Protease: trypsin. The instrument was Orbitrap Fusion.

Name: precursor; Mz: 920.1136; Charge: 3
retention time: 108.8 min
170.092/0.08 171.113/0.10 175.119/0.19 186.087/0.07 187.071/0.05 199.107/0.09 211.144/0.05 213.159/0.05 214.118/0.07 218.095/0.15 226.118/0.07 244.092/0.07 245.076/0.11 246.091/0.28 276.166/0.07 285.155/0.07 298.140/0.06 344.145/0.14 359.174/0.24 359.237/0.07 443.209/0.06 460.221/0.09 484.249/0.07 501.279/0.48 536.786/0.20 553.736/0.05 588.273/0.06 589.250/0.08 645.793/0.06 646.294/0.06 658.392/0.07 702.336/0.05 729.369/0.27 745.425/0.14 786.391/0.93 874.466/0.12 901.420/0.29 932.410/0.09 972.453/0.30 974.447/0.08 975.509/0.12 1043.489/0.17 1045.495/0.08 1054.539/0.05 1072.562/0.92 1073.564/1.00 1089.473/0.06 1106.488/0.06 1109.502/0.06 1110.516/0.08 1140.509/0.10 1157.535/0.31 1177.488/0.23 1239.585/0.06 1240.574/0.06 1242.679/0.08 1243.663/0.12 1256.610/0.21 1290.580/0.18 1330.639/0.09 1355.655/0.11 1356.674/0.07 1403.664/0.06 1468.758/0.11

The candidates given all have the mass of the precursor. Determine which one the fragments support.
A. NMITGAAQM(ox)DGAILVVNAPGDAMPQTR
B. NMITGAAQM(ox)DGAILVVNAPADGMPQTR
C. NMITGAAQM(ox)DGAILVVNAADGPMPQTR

Best fit: C

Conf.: 99%
Peak annotations: {"175.119": "y1", "186.087": "int(NA)", "187.071": "int(AD)", "213.159": "int(LV)", "214.118": "int(VN)", "218.095": "a2", "226.118": "int(PQ)", "244.092": "int(DGA)", "246.091": "b2", "276.166": "y2", "285.155": "int(VNA)", "359.174": "b3", "460.221": "b4", "484.249": "y4-NH3", "501.279": "y4", "588.273": "b6", "729.369": "y6", "786.391": "y7", "901.420": "y8", "972.453": "y9", "1043.489": "y10", "1140.509": "y11-NH3", "1157.535": "y11", "1177.488": "b12", "1239.585": "y12-NH3", "1256.610": "y12", "1290.580": "b13", "1355.655": "y13", "1403.664": "b14", "1468.758": "y14"}
Probable second peptide in the scan: EDVVANTDYVGEGYGIPTESGLEAIR (3+, m/z 918.77): b2 245.076, b3 344.145, y3 359.237, b4 443.209, y6 658.392, y8 874.466, y9 975.509, y10 1072.562